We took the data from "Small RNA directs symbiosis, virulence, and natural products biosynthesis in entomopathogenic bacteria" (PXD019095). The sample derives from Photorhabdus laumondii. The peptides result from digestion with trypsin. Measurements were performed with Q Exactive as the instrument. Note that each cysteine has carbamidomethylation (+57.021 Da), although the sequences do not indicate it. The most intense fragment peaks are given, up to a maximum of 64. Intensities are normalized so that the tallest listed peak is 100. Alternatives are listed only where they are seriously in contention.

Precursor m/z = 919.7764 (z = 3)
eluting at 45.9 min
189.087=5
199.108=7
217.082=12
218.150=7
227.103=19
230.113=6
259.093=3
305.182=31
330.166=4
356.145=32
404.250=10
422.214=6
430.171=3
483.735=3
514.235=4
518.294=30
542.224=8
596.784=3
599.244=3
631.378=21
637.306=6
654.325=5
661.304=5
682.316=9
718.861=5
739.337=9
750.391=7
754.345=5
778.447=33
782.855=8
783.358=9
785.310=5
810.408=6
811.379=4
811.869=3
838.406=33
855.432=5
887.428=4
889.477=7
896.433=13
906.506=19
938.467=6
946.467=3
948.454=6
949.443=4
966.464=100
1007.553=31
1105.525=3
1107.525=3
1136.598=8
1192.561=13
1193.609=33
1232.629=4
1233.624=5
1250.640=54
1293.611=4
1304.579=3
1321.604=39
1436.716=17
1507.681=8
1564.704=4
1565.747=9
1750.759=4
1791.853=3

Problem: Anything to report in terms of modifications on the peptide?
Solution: None to report.

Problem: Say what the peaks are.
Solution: a2 at 189.09, internal-PE-CO at 199.11, b2 at 217.08, y2 at 218.15, internal-PE at 227.10, internal-TQ at 230.11, internal-EE at 259.09, y3 at 305.18, b3 at 330.17, internal-PEE at 356.15, y4 at 404.25, internal-QHGV at 422.21, internal-EWGG at 430.17, b9^2 at 483.74, y5 at 518.29, internal-PEEW at 542.22, b11^2 at 596.78, internal-PEEWG at 599.24, y6 at 631.38, a6 at 654.33, b12^2 at 661.30, b6 at 682.32, y13^2 at 718.86, b7 at 739.34, b13^2 at 754.35, y7 at 778.45, b14^2 at 782.86, b14^2 isotope at 783.36, a8 at 810.41, b8 at 838.41, y16-H2O^2 at 887.43, y8-NH3 at 889.48, y16^2 at 896.43, y8 at 906.51, a9 at 938.47, b9-H2O at 948.45, b9-NH3 at 949.44, b9 at 966.46, y9 at 1007.55, y10 at 1136.60, b11 at 1192.56, y11 at 1193.61, y12-H2O at 1232.63, y12-H2O isotope at 1233.62, y12 at 1250.64, a12 at 1293.61, b12-NH3 at 1304.58, b12 at 1321.60, y13 at 1436.72, b13 at 1507.68, b14 at 1564.70, y14 at 1565.75, b16 at 1750.76, y16 at 1791.85

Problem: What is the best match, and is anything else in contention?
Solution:
1) SELSQHGVQPEEWGGETQFINVSAK (99%)

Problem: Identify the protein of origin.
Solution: Translation initiation factor IF-2 (infB, Q7MYY7), residues 531 to 555.

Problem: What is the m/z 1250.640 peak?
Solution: Ion: y12. m/z: 1250.640. Corresponds to the last 12 residues (GGETQFINVSAK), charge 1+.

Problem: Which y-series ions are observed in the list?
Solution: y2, y3, y4, y5, y6, y7, y8, y9, y10, y11, y12, y13, y14 and y16.